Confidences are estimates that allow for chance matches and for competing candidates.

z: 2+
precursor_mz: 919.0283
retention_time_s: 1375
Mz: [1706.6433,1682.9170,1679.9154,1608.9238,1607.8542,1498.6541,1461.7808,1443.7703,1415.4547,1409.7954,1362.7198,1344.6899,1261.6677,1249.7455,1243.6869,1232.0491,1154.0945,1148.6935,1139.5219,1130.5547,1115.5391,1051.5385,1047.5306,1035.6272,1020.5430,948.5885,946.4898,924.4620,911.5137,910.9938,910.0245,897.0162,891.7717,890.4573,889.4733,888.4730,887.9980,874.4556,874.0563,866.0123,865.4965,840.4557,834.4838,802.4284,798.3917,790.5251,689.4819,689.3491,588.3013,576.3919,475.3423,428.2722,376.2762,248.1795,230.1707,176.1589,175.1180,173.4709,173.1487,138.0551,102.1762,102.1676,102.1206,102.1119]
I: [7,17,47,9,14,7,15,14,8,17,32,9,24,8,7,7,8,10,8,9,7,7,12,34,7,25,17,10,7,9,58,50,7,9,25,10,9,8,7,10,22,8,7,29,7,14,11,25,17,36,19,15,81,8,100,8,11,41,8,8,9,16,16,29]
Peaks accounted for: 376.28 -> y1, 475.34 -> y2, 576.39 -> y3, 689.48 -> y4, 790.53 -> y5, 948.59 -> y7, 1035.63 -> y8, 1148.69 -> y9, 1249.75 -> y10, 1409.80 -> y11, 428.27 -> b2, 588.30 -> b3, 689.35 -> b4, 802.43 -> b5, 889.47 -> b6, 946.49 -> b7, 1047.53 -> b8, 1261.67 -> b10, 1362.72 -> b11, 1461.78 -> b12, 1130.55 -> b9-H2O, 1344.69 -> b11-H2O, 1443.77 -> b12-H2O, 910.02 -> prec-H2O(2+), 230.17 -> intact tag
Assignment: [+229.1629]-PTC[+57.0215]TLSGTTLTVK[+229.1629]
Match probability: 99%
Lower-ranked matches: none
Molecular formula: C74[13C]8H143N17[15N]2O25S
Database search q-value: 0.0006
Cleavage: one end was not made by the enzyme
Order taken from the database: P1-T2

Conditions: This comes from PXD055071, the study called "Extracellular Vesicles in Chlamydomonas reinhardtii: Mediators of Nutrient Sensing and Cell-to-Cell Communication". Taxonomy: Chlamydomonas reinhardtii. Sample details: material: extracellular vesicles from culture medium. Enzyme used for proteolysis: trypsin. Setup: Orbitrap Fusion, HCD.